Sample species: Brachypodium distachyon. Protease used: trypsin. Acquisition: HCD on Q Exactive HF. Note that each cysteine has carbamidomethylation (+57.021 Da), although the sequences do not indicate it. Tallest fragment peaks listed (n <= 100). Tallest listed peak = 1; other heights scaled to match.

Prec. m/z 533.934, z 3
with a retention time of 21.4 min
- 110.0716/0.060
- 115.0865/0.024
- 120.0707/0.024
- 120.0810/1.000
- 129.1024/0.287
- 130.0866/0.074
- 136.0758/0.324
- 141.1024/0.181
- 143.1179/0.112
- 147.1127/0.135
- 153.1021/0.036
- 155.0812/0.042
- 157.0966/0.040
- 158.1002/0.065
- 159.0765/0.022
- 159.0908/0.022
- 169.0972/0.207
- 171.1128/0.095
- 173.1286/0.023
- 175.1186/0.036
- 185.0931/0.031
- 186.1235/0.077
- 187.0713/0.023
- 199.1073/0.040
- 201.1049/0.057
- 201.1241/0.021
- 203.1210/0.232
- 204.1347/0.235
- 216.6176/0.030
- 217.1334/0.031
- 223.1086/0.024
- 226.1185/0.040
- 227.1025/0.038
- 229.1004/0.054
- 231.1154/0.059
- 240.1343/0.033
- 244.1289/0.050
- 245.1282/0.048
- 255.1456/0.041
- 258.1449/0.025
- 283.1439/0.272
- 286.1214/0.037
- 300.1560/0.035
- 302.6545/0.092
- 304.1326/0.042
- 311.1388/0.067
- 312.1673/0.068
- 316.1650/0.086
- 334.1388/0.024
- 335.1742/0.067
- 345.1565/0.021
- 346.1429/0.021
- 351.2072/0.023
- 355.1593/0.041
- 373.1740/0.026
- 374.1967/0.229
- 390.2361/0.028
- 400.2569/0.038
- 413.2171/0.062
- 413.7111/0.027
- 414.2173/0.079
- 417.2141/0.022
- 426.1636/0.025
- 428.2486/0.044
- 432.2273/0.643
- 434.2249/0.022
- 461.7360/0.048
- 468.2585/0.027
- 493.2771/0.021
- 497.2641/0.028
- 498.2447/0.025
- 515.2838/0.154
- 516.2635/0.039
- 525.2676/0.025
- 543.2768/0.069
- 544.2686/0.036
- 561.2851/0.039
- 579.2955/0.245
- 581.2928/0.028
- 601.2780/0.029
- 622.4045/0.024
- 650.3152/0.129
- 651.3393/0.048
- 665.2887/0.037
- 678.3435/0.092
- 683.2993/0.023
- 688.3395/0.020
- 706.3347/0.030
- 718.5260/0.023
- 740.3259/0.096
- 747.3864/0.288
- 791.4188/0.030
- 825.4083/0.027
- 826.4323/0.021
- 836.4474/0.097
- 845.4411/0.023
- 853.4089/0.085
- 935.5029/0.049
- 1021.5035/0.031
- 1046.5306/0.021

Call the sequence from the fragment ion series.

Charge 3+ and m/z 533.934 put the neutral mass of the precursor at 1598.780 Da.

Here is the y series, read from the C-terminus and starting from water plus a proton (19.018):
y1 147.1127: +128.0949 = K
y2 204.1347: +57.0220 = G
y3 335.1742: +131.0395 = M
y4 432.2273: +97.0531 = P
y5 579.2955: +147.0682 = F
y7 747.3864: +168.0909 = tentatively A + P, order unknown
y? 1046.5306: +299.1442 = tentatively L/I + W, order unknown
The gap from the last y ion to the whole peptide (MH+) is 553.26, which corresponds to a gap, left open

b-ion ladder, read starting at the N-terminus, from a single proton (1.007):
b2 311.1388: +310.1315 = tentatively F + Y, order unknown
b3 426.1636: +115.0248 = D
b5 683.2993: +257.1357 = tentatively A + W, or E + K, or R + T, order unknown
b6 740.3259: +57.0266 = G
b7 853.4089: +113.0830 = L/I
b9 1021.5035: +168.0946 = tentatively A + P, order unknown

Joining the ladders at b 426.1636 and y 1046.5306: 128.10 = K
Joining the ladders at b 683.2993 and y 1046.5306: 129.04 = E

These singly charged ions give only part of the sequence: {310.1315}DKEGL{168.0946}FPMGK. Mass does not tell L from I, so L stands for either.

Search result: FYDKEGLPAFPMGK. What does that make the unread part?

FY accounts for the 310.1315 gap (calc. 310.132).
PA accounts for the 168.0946 gap (calc. 168.090).
Whole peptide: calculated 1598.780 Da, measured 1598.780.

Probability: 99%
Identified fragments:
mz,ion
120.08,immonium F
129.10,y1-H2O
130.09,y1-NH3
136.08,immonium Y
141.10,int. PA-CO
143.12,int. GL-CO
147.11,y1
159.08,int. EG-CO
169.10,int. PA
171.11,int. GL
186.12,y2-H2O
187.07,int. EG
201.10,int. PM-CO
204.13,y2
216.62,y4²⁺
217.13,int. FP-CO
229.10,int. PM
240.13,int. KE-H2O
244.13,int. DK
245.13,int. FP
258.14,int. KE
283.14,a2
286.12,int. PMG
300.16,int. EGL
311.14,b2
316.17,int. PAF
335.17,y3
355.16,int. DKE-H2O
373.17,int. DKE
374.20,y7²⁺
413.22,int. PAFP
414.22,y4-H2O
426.16,b3
428.25,int. KEGL
432.23,y4
579.30,y5
601.28,int. PAFPMG
665.29,b5-H2O
683.30,b5
740.33,b6
747.39,y7
825.41,a7
853.41,b7
1021.50,b9
1046.53,y10